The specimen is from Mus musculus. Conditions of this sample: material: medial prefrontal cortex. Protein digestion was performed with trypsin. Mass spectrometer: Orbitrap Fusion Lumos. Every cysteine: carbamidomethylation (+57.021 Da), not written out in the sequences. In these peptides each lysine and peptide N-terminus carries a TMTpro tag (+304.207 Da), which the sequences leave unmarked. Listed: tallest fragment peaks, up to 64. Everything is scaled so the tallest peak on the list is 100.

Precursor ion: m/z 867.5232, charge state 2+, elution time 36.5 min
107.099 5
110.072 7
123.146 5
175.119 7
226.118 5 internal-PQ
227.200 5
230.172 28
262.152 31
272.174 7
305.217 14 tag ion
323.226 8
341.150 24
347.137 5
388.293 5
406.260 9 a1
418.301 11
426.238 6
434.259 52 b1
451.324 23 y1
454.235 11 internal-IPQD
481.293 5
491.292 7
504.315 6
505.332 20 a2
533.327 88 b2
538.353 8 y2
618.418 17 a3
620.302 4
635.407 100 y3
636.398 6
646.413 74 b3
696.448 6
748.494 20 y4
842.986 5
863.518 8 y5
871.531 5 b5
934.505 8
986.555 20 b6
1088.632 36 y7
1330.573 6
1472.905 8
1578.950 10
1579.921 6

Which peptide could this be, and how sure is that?
- EVIPQDIPSK: confident

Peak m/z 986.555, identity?
At m/z 986.555 the ion is b6, which denotes the first 6 residues (EVIPQD), charge 1+.

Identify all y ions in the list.
y1, y2, y3, y4, y5 and y7.

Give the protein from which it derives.
Protein piccolo (Pclo, Q9QYX7), residues 225 to 234.